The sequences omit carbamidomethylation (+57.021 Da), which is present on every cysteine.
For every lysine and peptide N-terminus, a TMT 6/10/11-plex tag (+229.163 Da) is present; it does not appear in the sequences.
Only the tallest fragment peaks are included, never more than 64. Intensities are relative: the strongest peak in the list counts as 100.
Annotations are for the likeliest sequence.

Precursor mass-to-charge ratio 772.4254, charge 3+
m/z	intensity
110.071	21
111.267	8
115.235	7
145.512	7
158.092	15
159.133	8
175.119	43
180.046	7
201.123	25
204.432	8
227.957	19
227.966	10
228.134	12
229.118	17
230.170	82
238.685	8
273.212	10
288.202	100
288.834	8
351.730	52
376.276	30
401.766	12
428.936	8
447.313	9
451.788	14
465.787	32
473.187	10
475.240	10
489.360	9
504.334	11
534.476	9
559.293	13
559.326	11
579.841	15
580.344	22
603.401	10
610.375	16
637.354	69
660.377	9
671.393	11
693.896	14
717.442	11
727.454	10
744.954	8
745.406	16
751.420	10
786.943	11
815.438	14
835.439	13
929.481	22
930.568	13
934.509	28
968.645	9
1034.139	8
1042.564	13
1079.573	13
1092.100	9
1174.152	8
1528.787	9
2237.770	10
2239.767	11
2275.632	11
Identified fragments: 175.119 is y1 +R | 288.202 is y2 +L | 815.438 is y7 | 929.481 is y8 +N | 1042.564 is y9 +L | 351.730 is b2²⁺ +KD | 930.568 is b4 +VE | 465.787 is b4²⁺ | 579.841 is b6²⁺ +IN[Deamidated] | 637.354 is b7²⁺ +D | 693.896 is b8²⁺ +L | 158.092 is y1-NH3 | 473.187 is internal EIN[Deamidated]D | 230.170 is cleaved tag
ID: KDVEIN[Deamidated]DLNAQVNDLR
Certainty: 0.95
Alternatives: -
Modified residues: deamidation on N6 | Monoisotopic mass: 2314.2534 Da | Precursor error: +0.4 ppm | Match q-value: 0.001 | Precursor neutral mass: 2314.254 Da | Residues the ladder does not order: K1-D2, V3-E4, I5-N6, A10-D14

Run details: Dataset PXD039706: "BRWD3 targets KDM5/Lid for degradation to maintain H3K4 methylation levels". Source organism: Drosophila melanogaster. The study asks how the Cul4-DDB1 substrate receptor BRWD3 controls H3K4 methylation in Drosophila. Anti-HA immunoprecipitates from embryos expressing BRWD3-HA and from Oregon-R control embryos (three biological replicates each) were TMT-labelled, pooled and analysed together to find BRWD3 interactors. Recorded for this sample: material: embryos; time: 18-24 h after egg laying; extract: anti-HA immunoprecipitation; mixed conditions: BRWD3-HA IP and Oregon-R control IP, 3 replicates each. Proteolytic enzyme: trypsin. Recorded with HCD fragmentation (instrument: Orbitrap Fusion).